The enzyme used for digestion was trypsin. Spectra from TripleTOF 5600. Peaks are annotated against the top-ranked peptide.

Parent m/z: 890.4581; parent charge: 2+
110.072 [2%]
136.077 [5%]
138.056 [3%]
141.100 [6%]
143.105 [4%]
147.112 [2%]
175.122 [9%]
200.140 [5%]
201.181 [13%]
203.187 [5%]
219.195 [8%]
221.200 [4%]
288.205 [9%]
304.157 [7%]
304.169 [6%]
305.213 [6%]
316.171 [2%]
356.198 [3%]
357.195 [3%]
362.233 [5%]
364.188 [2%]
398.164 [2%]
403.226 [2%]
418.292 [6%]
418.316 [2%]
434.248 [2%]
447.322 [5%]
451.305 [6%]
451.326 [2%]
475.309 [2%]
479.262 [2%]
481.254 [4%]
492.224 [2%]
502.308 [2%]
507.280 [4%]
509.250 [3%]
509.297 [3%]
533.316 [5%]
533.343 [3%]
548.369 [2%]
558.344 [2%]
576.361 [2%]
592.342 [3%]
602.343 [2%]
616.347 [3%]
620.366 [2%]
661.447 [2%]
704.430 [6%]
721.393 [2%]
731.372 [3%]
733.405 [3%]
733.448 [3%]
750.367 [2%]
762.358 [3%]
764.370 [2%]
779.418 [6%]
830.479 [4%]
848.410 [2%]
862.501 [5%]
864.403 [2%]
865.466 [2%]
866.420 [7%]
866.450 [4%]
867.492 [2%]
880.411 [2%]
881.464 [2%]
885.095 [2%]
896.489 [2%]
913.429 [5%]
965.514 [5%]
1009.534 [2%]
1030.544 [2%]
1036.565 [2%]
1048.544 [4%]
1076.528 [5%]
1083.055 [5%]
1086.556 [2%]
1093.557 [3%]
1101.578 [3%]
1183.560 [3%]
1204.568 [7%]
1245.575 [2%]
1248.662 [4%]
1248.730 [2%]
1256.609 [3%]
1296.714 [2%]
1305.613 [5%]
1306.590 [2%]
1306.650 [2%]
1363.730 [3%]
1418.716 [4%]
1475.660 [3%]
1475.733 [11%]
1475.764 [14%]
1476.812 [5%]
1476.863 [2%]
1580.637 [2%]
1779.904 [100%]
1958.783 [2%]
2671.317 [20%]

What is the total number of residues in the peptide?
12 residues.

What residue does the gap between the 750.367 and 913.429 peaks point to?
For a gap of 163.062, the match is tyrosine (Y), with residue mass 163.063.

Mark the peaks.
175.122 y1 | 304.157 y2 | 750.367 y6 | 913.429 y7 | 1204.568 y9 | 1305.613 y10 | 1418.716 y11 | 362.233 b1 | 475.309 b2 | 576.361 b3 | 704.430 b4 | 867.492 b5 | 1030.544 b6 | 1101.578 b7 | 1248.662 b8 | 558.344 b3-H2O | 447.322 a2 | 548.369 a3 | 881.464 precursor-H2O^2 | 136.077 immonium Y | 305.213 intact tag

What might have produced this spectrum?
1. (itraq8)-GITQYYAFVEER	99%

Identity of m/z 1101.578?
That peak, m/z 1101.578, is b7: the first 7 residues (GITQYYA), charge 1+.

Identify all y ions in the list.
y1, y2, y6, y7, y9, y10 and y11.

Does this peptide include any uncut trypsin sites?
No missed cleavages.